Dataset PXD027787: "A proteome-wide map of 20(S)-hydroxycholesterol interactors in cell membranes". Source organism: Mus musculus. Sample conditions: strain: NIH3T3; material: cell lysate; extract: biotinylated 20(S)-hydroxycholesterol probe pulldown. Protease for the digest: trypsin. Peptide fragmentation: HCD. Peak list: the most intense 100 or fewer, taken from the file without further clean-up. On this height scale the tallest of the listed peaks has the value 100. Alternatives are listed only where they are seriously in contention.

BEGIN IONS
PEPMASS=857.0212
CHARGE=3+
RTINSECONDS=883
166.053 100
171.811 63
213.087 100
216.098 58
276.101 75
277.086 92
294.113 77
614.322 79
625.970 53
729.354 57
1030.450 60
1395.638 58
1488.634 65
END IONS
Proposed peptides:
1. LRTQDDGEDENNTWNGNSTQQM(ox) (fairly high, 90%)
PTMs: oxidation on M22 | Molecular formula: C100H153N33O45S | Intensity explained: 71% | Bonds covered: 6 of 21 | Source protein: UBX domain-containing protein 4 (Ubxn4, Q8VCH8) | Position in protein: 485-506 | Residues the ladder does not order: L1-D5, G7-D9, E10-T13, W14-Q20
Peak identities: 166.053 y1 | 277.086 y2-NH3 | 614.322 b5 | 294.113 y2 | 276.101 y2-H2O | 1488.634 b13 | 1030.450 b9 | 216.098 internal-NT | 729.354 b6